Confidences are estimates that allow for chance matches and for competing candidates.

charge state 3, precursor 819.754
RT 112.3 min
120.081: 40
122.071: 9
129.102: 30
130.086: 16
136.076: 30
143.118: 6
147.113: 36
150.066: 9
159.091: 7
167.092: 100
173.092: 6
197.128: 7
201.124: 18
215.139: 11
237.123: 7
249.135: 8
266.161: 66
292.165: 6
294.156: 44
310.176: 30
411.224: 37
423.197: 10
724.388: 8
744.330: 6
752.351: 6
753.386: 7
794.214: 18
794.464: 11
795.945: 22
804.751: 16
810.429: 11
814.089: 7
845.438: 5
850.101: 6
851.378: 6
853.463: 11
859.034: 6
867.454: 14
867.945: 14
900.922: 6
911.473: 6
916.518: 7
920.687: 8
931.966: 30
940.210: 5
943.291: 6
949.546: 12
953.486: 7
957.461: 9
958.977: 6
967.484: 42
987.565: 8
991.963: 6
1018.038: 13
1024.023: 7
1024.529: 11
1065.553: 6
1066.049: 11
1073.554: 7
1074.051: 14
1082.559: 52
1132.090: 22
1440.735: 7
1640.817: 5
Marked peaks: 147.11 [y1], 310.18 [y2], 411.22 [y3], 724.39 [y6], 795.95 [y14 2+], 853.46 [y15 2+], 1018.04 [y18 2+], 1082.56 [y19 2+], 1132.09 [y20 2+], 294.16 [b2], 423.20 [b3], 752.35 [b6], 753.39 [b13 2+], 931.97 [b16 2+], 967.48 [b17 2+], 1024.02 [b18 2+], 129.10 [y1-H2O], 130.09 [y1-NH3], 292.17 [y2-H2O], 1073.55 [y19-H2O 2+], 1074.05 [y19-NH3 2+], 958.98 [b17-NH3 2+], 1065.55 [b19-H2O 2+], 167.09 [a1], 266.16 [a2], 814.09 [parent-NH3 3+], 197.13 [internal TL-H2O], 215.14 [internal TL], 136.08 [imm(Y)], 1024.53 [b18 2+ M+1], 1066.05 [b19-H2O 2+ M+1]
Leading candidate: H[Carbamidomethyl]VETLDDGQLRALLDEAITYK, leaning, 75% or [Carbamidomethyl]-HVETLDDGQLRALLDEAITYK, doubtful, 10%

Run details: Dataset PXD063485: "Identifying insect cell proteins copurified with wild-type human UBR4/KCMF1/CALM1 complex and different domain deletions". The sample material stems from Trichoplusia ni. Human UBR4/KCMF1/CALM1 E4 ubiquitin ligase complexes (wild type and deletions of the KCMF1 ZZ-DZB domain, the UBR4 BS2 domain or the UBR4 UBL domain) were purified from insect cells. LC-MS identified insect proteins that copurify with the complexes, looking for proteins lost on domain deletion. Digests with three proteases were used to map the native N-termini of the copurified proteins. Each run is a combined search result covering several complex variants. Sample details: strain: High Five cells; material: purified recombinant human UBR4/KCMF1/CALM1 complex with copurified insect proteins; extract: HisTrap affinity and size-exclusion purification. Protease for the digest: trypsin. The measurements used Orbitrap Exploris 480 as the mass spectrometer and HCD for fragmentation.